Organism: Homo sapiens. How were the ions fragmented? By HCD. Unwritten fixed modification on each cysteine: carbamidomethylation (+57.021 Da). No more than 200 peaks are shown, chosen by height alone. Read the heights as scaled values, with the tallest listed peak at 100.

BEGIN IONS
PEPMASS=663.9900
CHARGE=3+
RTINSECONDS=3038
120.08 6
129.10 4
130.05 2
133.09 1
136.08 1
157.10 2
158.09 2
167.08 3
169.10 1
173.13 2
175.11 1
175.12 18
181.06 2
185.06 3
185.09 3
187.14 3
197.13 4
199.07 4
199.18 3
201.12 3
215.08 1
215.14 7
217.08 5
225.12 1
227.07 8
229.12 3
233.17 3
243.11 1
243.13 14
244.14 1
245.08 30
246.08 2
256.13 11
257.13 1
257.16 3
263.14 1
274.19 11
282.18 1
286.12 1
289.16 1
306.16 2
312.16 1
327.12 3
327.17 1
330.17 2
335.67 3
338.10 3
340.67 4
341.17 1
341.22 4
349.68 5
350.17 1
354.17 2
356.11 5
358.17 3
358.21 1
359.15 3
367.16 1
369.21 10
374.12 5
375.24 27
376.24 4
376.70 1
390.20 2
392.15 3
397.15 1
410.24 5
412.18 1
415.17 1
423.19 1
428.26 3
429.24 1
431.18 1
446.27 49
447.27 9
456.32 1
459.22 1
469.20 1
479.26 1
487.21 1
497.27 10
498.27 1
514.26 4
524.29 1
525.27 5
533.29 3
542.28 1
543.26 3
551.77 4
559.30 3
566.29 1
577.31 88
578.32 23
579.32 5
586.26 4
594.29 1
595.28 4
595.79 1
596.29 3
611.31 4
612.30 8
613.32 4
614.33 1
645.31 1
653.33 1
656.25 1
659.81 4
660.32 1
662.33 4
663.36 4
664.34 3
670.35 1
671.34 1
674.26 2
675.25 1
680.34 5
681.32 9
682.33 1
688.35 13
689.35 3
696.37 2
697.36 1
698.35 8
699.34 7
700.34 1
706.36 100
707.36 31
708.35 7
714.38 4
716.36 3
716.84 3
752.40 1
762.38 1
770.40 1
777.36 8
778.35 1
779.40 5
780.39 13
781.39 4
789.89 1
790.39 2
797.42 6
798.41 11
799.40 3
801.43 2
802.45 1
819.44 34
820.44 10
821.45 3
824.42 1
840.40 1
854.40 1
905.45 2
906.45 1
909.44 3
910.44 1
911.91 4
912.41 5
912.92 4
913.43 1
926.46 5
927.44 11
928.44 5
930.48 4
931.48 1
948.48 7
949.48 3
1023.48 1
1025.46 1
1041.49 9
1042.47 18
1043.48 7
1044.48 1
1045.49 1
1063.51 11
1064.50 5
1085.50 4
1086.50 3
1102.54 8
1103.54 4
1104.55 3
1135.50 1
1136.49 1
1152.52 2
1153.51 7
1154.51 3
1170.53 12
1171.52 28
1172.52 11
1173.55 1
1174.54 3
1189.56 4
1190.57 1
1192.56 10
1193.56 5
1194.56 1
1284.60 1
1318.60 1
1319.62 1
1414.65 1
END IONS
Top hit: SPAIQNSVEDELEMATVR at M+1 - probable
Modified residues: none
Formula: C82H137N23O32S
Calculated mass: 1987.9521 Da
Share of listed intensity explained: 68%
Protein match: Kv channel-interacting protein 4 (KCNIP4, Q6PIL6)
Position in protein: 50-67
Taxon: Homo sapiens
Precursor neutral mass: 1988.948 Da (M+1 peak)
Residues the ladder does not order: S1-P2
Peak labels: y6 = 706.36, y5 = 577.31, y4 = 446.27, y7 = 819.44, y6 13C = 707.36, int(ED) = 245.08, y3 = 375.24, y5 13C = 578.32, y1 = 175.12, int(EL) = 243.13, y6-H2O = 688.35, b8-NH3 = 780.39, b11 = 1170.53, y2 = 274.19, b3 = 256.13, y9 = 1063.51, y7 13C = 820.44, b4 = 369.21, y10 = 1192.56, b5 = 497.27, y4 13C = 447.27, b7-NH3 = 681.32, b10 = 1041.49, int(ED-H2O) = 227.07, b7 = 698.35, int(EL-CO) = 215.14, b11-NH3 = 1153.51, y8 = 948.48, b8 = 797.42, int(EDE-H2O) = 356.11, b7-H2O = 680.34, int(EDE) = 374.12, y9 13C = 1064.50, int(ED-CO) = 217.08, int(PAIQ) = 410.24, b8-H2O = 779.40, y5 13C2 = 579.32, b9 = 926.46, y10 13C = 1193.56, a4 = 341.22, b6 = 611.31, b8-NH3 13C = 781.39, y8-H2O = 930.48, y3 13C = 376.24, y4-H2O = 428.26, b2 = 185.09, y8 13C = 949.48, b11-NH3 13C = 1154.51, int(TV) = 201.12, y7 13C2 = 821.45, y10-H2O = 1174.54, b9-NH3 = 909.44, b2-H2O = 167.08, y2-NH3 = 257.16, int(VE) = 229.12, y6-H2O 13C = 689.35, y5-H2O = 559.30, int(ED) 13C = 246.08, a2 = 157.10, y1-NH3 = 158.09, int(TV-CO) = 173.13, b11-H2O = 1152.52, y7-H2O = 801.43, y5++ = 289.16, b6-NH3 = 594.29, int(EDEL) = 487.21, y3-NH3 = 358.21, b5 13C = 498.27, int(SVED) = 431.18, int(EL-H2O) = 225.12, int(PAI) = 282.18, y10 13C2 = 1194.56, b5-H2O = 479.26, int(QN) = 243.11, a7 = 670.35, int(PA) = 169.10, b9-NH3 13C = 910.44, y4-NH3 = 429.24, int(EL) 13C = 244.14, b7-NH3 13C = 682.33, b3 13C = 257.13, b10-H2O = 1023.48, y8-H2O 13C = 931.48, int(PAIQN) = 524.29